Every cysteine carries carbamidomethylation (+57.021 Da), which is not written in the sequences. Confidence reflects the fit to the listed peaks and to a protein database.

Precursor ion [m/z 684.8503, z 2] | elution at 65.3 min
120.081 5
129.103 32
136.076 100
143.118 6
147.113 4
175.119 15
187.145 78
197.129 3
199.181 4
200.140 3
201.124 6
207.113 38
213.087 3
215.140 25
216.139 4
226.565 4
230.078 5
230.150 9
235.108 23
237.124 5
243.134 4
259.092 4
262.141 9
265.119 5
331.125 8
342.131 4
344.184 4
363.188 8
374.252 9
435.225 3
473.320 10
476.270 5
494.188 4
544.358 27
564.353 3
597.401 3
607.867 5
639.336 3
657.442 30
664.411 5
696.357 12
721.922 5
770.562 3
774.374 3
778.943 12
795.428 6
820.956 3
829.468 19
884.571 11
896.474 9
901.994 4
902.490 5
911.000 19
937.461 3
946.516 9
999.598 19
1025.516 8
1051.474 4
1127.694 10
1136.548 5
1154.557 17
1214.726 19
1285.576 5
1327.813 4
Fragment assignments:
136.08 → imm. Y
187.15 → a2+
215.14 → b2+
1154.56 → y10+
696.36 → y6+
262.14 → y2+
896.47 → y8+
363.19 → y3+
1025.52 → y9+
795.43 → y7+
476.27 → y4+
1136.55 → y10-H2O+
344.18 → b3+
639.34 → y5+
197.13 → b2-H2O+
435.23 → GYLT internal
Leading candidate: TLEETVGYLTKD
Chance of being right: 99%
Modified residues: none | Intensity explained: 40% | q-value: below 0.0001 | Taxon: Fervidobacterium pennivorans | Neutral mass: 1367.686 Da | Specificity: one end was not made by the enzyme

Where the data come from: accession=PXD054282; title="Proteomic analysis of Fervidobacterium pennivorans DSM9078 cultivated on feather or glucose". Species of origin: Fervidobacterium pennivorans DSM 9078. The enzyme used for digestion was trypsin. Data acquired on Orbitrap Exploris 480.